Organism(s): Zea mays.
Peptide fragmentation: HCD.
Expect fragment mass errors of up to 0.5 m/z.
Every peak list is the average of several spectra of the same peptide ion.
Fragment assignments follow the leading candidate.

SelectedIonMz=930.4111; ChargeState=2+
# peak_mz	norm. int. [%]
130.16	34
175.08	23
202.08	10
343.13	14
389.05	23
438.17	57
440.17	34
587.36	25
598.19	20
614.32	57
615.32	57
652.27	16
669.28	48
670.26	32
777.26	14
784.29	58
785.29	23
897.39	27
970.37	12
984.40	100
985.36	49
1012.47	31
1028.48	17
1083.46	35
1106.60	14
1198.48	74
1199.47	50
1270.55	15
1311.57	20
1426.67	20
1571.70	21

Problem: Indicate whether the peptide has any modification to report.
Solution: Yes, the peptide is modified: oxidation on M3 and carbamidomethylation on C13.

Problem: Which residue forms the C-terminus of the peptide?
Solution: Residue: lysine (K).

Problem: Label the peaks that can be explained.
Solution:
| m/z | ion |
|---|---|
| 984.40 | y9 |
| 1198.48 | y11 |
| 784.29 | y7 |
| 438.17 | y4 |
| 1199.47 | y11 isotope |
| 985.36 | y9 isotope |
| 669.28 | y6 |
| 1083.46 | y10 |
| 897.39 | y8 |
| 785.29 | y7 isotope |
| 1311.57 | y12 |
| 1426.67 | y13 |
| 652.27 | y6-17 |
| 777.26 | b8 |

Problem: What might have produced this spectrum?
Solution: AAM(+15.99)GSDIDVSLDC(+57.02)AGFSK
ID confidence: very strong, 99%

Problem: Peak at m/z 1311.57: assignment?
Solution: It is y12 at m/z 1311.57: the last 12 residues (IDVSLDCAGFSK), charge 1+.

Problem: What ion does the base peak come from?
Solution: The peak at m/z 984.40 is the ion y9, which here means the last 9 residues (SLDCAGFSK), charge 1+.

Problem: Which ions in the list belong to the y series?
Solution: y4, y6, y7, y8, y9, y10, y11, y12 and y13.

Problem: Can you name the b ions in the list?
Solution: b8.